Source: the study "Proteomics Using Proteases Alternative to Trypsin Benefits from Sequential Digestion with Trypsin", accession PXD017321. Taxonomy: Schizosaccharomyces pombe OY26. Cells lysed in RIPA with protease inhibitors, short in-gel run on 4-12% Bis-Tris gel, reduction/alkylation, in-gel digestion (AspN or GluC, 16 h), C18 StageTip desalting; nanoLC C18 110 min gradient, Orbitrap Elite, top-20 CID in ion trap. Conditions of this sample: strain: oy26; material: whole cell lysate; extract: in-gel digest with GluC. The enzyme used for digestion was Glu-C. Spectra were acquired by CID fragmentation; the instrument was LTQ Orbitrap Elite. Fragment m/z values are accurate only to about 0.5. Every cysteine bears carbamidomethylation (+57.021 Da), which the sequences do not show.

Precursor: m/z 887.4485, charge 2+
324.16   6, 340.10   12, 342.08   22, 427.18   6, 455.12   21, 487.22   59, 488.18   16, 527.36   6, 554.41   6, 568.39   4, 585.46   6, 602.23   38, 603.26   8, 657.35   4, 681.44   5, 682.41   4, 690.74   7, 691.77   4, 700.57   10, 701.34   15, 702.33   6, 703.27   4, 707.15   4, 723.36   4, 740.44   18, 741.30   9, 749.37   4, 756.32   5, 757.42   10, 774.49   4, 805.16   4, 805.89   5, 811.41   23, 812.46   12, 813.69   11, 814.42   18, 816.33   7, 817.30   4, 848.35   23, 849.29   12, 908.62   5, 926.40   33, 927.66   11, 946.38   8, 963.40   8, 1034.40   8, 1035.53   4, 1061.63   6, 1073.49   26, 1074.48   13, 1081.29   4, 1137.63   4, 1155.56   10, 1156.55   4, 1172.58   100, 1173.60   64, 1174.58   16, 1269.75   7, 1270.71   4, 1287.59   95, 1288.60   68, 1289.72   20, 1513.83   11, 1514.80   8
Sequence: LLDGKNVADFVDPEIE (near certain)
Elemental formula: C79H124N18O28 | Mass error: -0.4 ppm | Share of listed intensity explained: 76% | Cleavages seen: 10 of 15 | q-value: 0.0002 | From protein: Probable nucleolar GTP-binding protein 1 (nog1, O94659) | Taxon: Schizosaccharomyces pombe | Residues whose order the peaks leave open: G4-K5, N6-V7, P13-E14, I15-E16
Peaks accounted for:
324.16   6 = b3-18, 340.10   12 = ?, 342.08   22 = b3, 427.18   6 = ?, 455.12   21 = ?, 487.22   59 = y4, 488.18   16 = y4 iso1, 527.36   6 = b5, 554.41   6 = ?, 568.39   4 = ?, 585.46   6 = ?, 602.23   38 = y5, 603.26   8 = y5 iso1, 657.35   4 = ?, 681.44   5 = ?, 682.41   4 = ?, 690.74   7 = ?, 691.77   4 = ?, 700.57   10 = ?, 701.34   15 = y6, 702.33   6 = y6 iso1, 703.27   4 = ?, 707.15   4 = ?, 723.36   4 = b7-17, 740.44   18 = b7, 741.30   9 = b7 iso1, 749.37   4 = ?, 756.32   5 = ?, 757.42   10 = b14^2, 774.49   4 = y14^2, 805.16   4 = ?, 805.89   5 = ?, 811.41   23 = b8, 812.46   12 = b8 iso1, 813.69   11 = ?, 814.42   18 = ?, 816.33   7 = ?, 817.30   4 = ?, 848.35   23 = y7, 849.29   12 = y7 iso1, 908.62   5 = ?, 926.40   33 = b9, 927.66   11 = ?, 946.38   8 = ?, 963.40   8 = y8, 1034.40   8 = y9, 1035.53   4 = y9 iso1, 1061.63   6 = ?, 1073.49   26 = b10, 1074.48   13 = b10 iso1, 1081.29   4 = ?, 1137.63   4 = ?, 1155.56   10 = b11-17, 1156.55   4 = b11-17 iso1, 1172.58   100 = b11, 1173.60   64 = b11 iso1, 1174.58   16 = ?, 1269.75   7 = b12-18, 1270.71   4 = ?, 1287.59   95 = b12, 1288.60   68 = b12 iso1, 1289.72   20 = ?, 1513.83   11 = b14, 1514.80   8 = b14 iso1